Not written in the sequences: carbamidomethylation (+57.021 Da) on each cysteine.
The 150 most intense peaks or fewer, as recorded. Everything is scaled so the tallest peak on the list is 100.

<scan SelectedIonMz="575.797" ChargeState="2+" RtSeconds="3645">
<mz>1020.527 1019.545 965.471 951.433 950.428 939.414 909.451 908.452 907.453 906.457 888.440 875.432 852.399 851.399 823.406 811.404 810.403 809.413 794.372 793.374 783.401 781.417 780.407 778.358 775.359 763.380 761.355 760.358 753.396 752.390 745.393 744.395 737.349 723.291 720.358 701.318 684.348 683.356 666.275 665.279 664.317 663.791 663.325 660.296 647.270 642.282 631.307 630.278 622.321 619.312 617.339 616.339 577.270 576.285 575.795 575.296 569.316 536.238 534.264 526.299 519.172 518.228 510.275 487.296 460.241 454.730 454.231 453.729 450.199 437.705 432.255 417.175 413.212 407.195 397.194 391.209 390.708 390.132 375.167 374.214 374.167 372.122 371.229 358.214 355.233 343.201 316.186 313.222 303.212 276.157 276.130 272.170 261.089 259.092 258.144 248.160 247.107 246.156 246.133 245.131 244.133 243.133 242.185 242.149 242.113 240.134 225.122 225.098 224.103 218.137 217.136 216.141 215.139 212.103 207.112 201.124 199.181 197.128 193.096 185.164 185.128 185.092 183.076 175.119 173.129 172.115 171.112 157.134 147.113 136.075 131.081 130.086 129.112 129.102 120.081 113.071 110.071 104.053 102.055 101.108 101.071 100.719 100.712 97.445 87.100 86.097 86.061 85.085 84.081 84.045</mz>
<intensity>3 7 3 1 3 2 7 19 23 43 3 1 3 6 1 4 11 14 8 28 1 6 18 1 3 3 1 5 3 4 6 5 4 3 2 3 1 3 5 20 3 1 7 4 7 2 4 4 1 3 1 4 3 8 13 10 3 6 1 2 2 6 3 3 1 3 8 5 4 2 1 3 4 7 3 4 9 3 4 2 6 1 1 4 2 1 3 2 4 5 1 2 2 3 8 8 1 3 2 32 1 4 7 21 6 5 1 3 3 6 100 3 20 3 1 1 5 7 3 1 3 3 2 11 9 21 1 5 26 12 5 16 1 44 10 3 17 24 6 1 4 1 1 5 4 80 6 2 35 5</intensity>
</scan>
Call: MILKEEMEK
ID confidence: confident
Not ruled out: nothing close
PTMs: none | Chemical formula: C49H87N11O16S2 | Intensity explained: 57% | Protein match: Dematin (Dmtn, Q9WV69) | Residues: 251-259 | Organism: Mus musculus | Neutral mass: 1149.579 Da | Order not shown by the fragments: none
Peak assignments: a2 217.14, imm(L/I) 86.10, y1-18 129.10, y7 906.46, imm(K-17) 84.08, b2 245.13, y6 793.37, y1 147.11, imm(M) 104.05, y7 13C 907.45, y5 665.28, y7 13C2 908.45, y1-17 130.09, prec^2 575.80, y2-18 258.14, y6 13C 794.37, internal LK 242.19, y3 407.20, y5-18 647.27, y7 13C3 909.45, y8 1019.55, imm(E) 102.06, y4 536.24, y4-18 518.23, imm(E-18) 84.05, b6 744.40, y2 276.16, y7^2 453.73, imm(L/I) 13C 87.10, b3 358.21, y7-18 888.44, y8^2 510.28, y6^2 397.19, y6-18 775.36, internal EEM 390.13, internal EE 259.09, imm(K-17) 13C 85.09, b2 13C 246.13, internal EM 261.09, internal EEME 519.17, internal LKE 371.23, internal EEM-18 372.12, b7 875.43, imm(K) 101.11

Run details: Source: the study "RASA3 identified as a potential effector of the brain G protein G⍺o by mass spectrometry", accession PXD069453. Sample organism: Mus musculus. Peptides were generated by digestion with trypsin. Instrument: Q Exactive Plus, HCD.